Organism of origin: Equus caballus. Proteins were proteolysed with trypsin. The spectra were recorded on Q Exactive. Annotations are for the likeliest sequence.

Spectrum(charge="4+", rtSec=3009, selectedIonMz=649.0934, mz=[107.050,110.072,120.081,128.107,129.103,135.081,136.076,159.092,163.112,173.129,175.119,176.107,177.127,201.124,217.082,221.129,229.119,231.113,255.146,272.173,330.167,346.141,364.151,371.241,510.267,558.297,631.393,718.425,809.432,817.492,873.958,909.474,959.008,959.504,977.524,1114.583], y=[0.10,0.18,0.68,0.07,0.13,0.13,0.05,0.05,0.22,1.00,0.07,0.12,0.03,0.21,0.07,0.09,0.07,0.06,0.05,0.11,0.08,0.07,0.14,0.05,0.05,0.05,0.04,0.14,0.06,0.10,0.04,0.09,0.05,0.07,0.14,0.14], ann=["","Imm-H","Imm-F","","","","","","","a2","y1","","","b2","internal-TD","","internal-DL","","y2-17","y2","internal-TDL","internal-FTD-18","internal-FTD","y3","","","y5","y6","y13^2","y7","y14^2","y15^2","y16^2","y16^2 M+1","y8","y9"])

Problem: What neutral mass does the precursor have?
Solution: By the relation M = (m/z − 1.00728) × 4, M is 2592.344 Da.

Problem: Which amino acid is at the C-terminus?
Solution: R (arginine).

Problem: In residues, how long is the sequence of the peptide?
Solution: 22 amino acid residues.

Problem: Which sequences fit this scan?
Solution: SLFTDLVAEKDLFHC(cam)VSFIVPR [0.99]

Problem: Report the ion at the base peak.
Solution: mz=173.129; ion=a2; description=the first 2 residues (SL), charge 1+, minus CO

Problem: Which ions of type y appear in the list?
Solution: y1, y2, y3, y5, y6, y7, y8, y9, y13, y14, y15 and y16.

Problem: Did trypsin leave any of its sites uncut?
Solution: Missed cleavages: 1; C-terminal to K10.

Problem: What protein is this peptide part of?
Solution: Alpha-2-macroglobulin (A2M, F6RI47), residues 72 to 93.